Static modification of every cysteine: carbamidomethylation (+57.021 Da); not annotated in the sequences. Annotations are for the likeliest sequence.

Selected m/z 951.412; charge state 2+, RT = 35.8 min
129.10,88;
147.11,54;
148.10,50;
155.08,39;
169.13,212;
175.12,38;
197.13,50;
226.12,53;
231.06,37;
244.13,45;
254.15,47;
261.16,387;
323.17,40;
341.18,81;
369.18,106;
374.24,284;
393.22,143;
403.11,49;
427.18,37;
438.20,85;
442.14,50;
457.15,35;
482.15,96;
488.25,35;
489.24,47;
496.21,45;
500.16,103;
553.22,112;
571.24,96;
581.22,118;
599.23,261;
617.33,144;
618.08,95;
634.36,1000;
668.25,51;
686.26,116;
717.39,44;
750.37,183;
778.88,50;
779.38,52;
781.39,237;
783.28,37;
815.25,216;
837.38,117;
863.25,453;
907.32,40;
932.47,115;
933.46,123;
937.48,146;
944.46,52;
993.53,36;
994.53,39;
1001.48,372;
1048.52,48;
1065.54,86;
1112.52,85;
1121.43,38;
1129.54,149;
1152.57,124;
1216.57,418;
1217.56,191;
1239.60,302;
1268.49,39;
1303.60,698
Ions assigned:
y1 +K	147.11
y2 +N	261.16
y3 +L	374.24
y5 +PY	634.36
y6 +M[Oxidation]	781.39
y7 +Y	944.46
y8 +G	1001.48
y9 +Q	1129.54
y10 +S	1216.57
y11 +S	1303.60
y13++ +PV	750.37
y14++ +G	778.88
b2 +DD	231.06
b4 +DG	403.11
b5 +P	500.16
b6 +V	599.23
b7 +S	686.26
b11	1121.43
b12 +M[Oxidation]	1268.49
y1-H2O	129.10
y2-NH3	244.13
y5-NH3	617.33
y8-CH4SO	937.48
y9-CH4SO	1065.54
y9-NH3	1112.52
y10-CH4SO	1152.57
y11-CH4SO	1239.60
b5-H2O	482.15
b6-H2O	581.22
b7-H2O	668.25
a6	571.24
internal GP	155.08
internal PV-CO	169.13
internal PV	197.13
internal GPV	254.15
internal GPVS	341.18
internal DGPV	369.18
internal PYLN	488.25
y14++ isotope	779.38
Matches:
1) DDDGPVSSQGYM[Oxidation]PYLNK - 0.99
Elemental formula: C81H120N20O31S; Calculated mass: 1900.8149 Da; Explained intensity: 74%; Cleavages seen: 14 of 16; Measured neutral mass: 1900.809 Da

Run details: Sample origin: Homo sapiens. Tandem mass spectra were obtained by HCD.